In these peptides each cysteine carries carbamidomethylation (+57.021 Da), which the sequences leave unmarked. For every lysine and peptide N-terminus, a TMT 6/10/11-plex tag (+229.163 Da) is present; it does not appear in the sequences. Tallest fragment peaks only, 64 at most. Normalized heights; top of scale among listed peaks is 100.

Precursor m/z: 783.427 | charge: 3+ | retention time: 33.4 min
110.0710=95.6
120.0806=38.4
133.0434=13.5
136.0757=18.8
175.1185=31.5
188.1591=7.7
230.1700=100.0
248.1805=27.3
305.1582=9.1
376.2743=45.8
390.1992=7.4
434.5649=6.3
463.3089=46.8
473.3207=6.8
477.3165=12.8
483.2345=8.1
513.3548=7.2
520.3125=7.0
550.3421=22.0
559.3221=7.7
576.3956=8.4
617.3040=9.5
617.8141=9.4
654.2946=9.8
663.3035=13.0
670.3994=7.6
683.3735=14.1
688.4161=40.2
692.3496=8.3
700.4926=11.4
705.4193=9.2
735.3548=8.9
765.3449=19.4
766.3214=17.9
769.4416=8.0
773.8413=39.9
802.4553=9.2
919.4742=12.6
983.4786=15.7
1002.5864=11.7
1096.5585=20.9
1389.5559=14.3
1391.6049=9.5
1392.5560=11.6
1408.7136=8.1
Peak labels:
ion	m/z
y_1	376.2743
y_2	463.3089
y_4	688.4161
y_5	802.4553
y_7	1002.5864
b_4	735.3548
b_6	983.4786
b_7	1096.5585
b_8++	617.3040
y_4-H2O	670.3994
b_6-CH4SO	919.4742
immonium H	110.0710
immonium F	120.0806
whole tag	230.1700
Best hit: TM(ox)EQFTIHLTVNPQSK - firm
Calculated monoisotopic mass: 2347.2612 Da; Matched intensity: 53%

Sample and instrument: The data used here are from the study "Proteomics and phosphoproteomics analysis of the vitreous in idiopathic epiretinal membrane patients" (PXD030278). Source species: Homo sapiens. Vitreous lysed with protease and phosphatase inhibitors, acetone-precipitated, trypsin-digested, TMT-labelled, high-pH RP fractionated into 9 fractions, IMAC phosphopeptide enrichment; nanoLC-MS/MS on Orbitrap Exploris 480 with FAIMS, DDA HCD. Sample conditions: material: vitreous humor. Digestion: trypsin. Tandem mass spectra were obtained on Orbitrap Exploris 480 by means of HCD fragmentation.